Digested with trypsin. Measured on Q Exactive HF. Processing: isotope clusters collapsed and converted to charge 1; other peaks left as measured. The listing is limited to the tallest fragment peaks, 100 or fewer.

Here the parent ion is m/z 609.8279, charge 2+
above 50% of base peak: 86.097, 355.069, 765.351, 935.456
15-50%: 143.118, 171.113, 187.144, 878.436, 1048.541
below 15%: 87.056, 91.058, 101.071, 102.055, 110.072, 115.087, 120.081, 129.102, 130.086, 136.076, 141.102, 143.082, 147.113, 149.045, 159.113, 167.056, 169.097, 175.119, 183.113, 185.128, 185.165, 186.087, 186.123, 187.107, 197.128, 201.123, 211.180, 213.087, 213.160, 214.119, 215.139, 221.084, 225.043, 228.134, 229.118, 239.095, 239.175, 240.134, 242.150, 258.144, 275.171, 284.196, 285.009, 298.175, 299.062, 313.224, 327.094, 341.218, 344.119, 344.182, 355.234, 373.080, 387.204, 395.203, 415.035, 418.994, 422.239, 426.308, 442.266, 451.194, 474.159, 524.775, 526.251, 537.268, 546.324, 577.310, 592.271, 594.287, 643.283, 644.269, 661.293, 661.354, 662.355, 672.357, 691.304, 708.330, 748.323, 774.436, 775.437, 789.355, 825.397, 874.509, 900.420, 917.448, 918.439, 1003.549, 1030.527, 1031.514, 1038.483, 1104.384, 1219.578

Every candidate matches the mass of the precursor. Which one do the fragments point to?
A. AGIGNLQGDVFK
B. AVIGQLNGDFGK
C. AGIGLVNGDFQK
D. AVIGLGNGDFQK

D, that is, AVIGLGNGDFQK. Matched b and y ions: 2 for A, 8 for B, 7 for C and 14 for D.

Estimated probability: 99%
Interpreted peaks: 86.097 [imm(L/I)], 935.456 [y9+], 765.351 [y7+], 171.113 [b2+], 143.118 [a2+], 1048.541 [y10+], 878.436 [y8+], 341.218 [b4+], 185.165 [int VI-CO], 147.113 [y1+], 422.239 [y3+], 129.102 [y1-H2O+], 708.330 [y6+], 594.287 [y5+], 918.439 [y9-NH3+], 284.196 [b3+], 275.171 [y2+], 258.144 [y2-NH3+], 130.086 [y1-NH3+], 748.323 [y7-NH3+], 313.224 [a4+], 120.081 [imm(F)], 213.160 [int VI], 524.775 [y10++], 228.134 [int GLG], 87.056 [imm(N)], 101.071 [imm(Q)], 537.268 [y4+], 917.448 [y9-H2O+], 344.119 [int GNGD], 691.304 [y6-NH3+], 1030.527 [y10-H2O+], 1031.514 [y10-NH3+]